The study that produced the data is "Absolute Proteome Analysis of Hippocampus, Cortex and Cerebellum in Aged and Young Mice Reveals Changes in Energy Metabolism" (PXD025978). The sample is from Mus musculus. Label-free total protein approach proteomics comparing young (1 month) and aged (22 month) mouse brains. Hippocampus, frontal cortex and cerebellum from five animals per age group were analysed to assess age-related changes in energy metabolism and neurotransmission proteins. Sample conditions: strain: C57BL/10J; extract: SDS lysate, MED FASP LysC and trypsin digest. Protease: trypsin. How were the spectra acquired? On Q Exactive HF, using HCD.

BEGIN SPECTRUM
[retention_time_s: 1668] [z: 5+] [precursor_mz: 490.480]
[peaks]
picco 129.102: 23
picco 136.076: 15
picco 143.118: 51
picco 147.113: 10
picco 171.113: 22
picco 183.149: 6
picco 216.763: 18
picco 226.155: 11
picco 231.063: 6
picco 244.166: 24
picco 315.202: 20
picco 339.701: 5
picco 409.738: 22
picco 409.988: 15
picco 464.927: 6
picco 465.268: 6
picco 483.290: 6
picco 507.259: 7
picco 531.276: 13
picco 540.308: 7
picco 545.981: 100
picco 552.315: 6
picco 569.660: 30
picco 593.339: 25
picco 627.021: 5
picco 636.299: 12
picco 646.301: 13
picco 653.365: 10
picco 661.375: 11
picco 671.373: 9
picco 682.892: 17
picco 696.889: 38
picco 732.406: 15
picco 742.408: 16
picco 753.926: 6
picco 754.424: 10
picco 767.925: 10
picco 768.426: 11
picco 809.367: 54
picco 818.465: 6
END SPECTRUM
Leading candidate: KPLGSSTAAPQRPIATQRTTAAPK
ID confidence: probable
Theoretical neutral mass: 2447.3609 Da
Matched intensity: 54%
Organism: Mus musculus
Neutral mass: 2447.364 Da
Order not shown by the fragments: K1-P2, L3-S5, P10-A21
Interpreted peaks: 545.981 is y15(3+), 143.118 is internal-LG-CO, 569.660 is y16(3+), 593.339 is y17(3+), 244.166 is y2, 129.102 is y1-H2O, 171.113 is internal-LG, 315.202 is y3, 742.408 is b8, 226.155 is b2, 147.113 is y1, 653.365 is b7-H2O, 671.373 is b7, 483.290 is b5, 818.465 is y15(2+), 552.315 is b6-H2O, 627.021 is y18(3+)